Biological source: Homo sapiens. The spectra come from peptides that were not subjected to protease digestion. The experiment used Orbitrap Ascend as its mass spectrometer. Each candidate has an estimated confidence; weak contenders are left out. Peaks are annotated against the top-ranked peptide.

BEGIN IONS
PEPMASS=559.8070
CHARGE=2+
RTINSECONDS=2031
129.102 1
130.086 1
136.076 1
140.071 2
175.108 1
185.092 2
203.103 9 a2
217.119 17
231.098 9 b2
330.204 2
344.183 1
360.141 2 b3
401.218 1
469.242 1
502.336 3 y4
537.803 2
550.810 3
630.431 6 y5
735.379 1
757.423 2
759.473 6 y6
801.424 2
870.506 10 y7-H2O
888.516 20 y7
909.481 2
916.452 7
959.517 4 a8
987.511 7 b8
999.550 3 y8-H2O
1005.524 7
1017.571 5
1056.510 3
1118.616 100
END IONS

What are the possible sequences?
  TEEEKRTLI (confidence 0.99)

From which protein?
Cyclic AMP-responsive element-binding protein 3-like protein 1 (CREB3L1, Q96BA8), residues 263 to 271; the same sequence is also encoded elsewhere (other genes: 1).